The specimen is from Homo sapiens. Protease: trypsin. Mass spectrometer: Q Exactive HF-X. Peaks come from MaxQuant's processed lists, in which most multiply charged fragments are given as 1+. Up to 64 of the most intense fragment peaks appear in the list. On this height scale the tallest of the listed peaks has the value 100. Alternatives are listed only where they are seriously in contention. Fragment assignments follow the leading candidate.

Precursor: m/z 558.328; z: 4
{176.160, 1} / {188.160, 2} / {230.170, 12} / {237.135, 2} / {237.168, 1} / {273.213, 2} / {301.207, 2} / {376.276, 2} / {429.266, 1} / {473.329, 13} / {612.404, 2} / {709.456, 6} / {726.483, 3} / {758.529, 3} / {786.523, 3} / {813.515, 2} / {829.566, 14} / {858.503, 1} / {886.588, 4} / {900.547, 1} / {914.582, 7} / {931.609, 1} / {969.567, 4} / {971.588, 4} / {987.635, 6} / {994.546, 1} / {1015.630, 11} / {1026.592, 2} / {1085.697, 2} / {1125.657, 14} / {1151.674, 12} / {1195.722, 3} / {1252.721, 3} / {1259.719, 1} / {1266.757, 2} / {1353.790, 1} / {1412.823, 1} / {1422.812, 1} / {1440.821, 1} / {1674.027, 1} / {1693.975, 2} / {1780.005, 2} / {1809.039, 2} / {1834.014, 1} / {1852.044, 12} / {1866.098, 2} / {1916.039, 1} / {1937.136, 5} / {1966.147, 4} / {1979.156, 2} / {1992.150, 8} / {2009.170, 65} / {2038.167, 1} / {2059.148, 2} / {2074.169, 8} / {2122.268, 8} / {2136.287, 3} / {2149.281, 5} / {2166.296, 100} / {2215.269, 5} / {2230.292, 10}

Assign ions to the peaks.
- 376.276: y1
- 473.329: y2
- 237.168: y2^2
- 726.483: y4
- 813.515: y5
- 900.547: y6
- 971.588: y7
- 301.207: b1
- 429.266: b2
- 786.523: b3
- 914.582: b4
- 1015.630: b5
- 1259.719: b7
- 612.404: y3-17
- 709.456: y4-17
- 1151.674: y9-64
- 1252.721: y10-64
- 1866.098: y13-64
- 1195.722: b7-64
- 1266.757: b8-64
- 1353.790: b9-64
- 1440.821: b10-64
- 1693.975: b12-64
- 273.213: a1
- 758.529: a3
- 886.588: a4
- 987.635: a5
- 2230.292: prec
- 230.170: whole tag

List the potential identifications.
  (tmt)-AQK(tmt)QTPM(ox)ASSPRPK(tmt) 0.99

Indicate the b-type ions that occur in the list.
b1, b2, b3, b4, b5 and b7.